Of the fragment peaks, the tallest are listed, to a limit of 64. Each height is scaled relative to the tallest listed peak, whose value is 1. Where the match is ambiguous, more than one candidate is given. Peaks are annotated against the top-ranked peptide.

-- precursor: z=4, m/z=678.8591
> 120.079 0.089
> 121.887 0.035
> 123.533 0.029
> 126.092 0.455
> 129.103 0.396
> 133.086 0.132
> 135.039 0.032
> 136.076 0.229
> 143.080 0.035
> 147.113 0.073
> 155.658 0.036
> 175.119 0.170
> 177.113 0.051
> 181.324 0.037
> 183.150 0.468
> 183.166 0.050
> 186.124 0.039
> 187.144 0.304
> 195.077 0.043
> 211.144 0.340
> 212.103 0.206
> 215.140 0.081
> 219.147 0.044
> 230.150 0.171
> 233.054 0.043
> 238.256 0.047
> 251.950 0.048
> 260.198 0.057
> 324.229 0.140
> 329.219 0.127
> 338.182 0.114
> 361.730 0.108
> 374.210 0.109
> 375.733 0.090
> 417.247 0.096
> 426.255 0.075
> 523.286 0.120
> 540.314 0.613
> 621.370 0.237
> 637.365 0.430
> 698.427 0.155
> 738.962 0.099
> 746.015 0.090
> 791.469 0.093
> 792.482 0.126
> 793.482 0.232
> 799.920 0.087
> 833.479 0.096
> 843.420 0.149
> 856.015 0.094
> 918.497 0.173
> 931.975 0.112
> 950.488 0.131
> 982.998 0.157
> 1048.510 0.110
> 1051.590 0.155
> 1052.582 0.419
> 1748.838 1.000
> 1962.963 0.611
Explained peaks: 147.113 -> y1, 260.198 -> y2, 187.144 -> y3++, 1748.838 -> y14, 1962.963 -> y16, 230.150 -> b2, 329.219 -> b3, 540.314 -> b5, 637.365 -> b6, 375.733 -> b7++, 426.255 -> b8++, 129.103 -> y1-H2O, 523.286 -> b5-NH3, 833.479 -> b8-H2O, 417.247 -> b8-H2O++, 183.150 -> PL-CO internal, 211.144 -> PL internal, 212.103 -> PN internal, 215.140 -> LT internal, 120.079 -> immonium F, 136.076 -> immonium Y
Sequence: TKVPNPLTISTTEM[+15.9949]EKFYENILK
Match probability: 0.90
Formula: C122H198N28O39S
Mass error: -0.7 ppm
Matched intensity: 56%
From protein: Merozoite surface protein 1 (MSP1, Q8I0U8)
Measured neutral mass: 2711.407 Da
Residues the ladder does not order: T1-K2, P4-N5, S10-N20

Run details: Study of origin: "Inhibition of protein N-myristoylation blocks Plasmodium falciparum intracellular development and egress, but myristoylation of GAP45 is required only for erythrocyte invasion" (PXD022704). The specimen is from Plasmodium falciparum 3D7. Conditions of this sample: strain: 3D7; material: schizont-stage parasites (saponin-lysed infected erythrocytes); treatment: vehicle (DMSO); time: 11 hours labelling, 34 to 45 hours post-invasion; medium: RPMI 1640 with Albumax II; extract: YnMyr-labelled proteins, neutravidin enriched. Cleaved with trypsin. Mass spectrometer used: Q Exactive.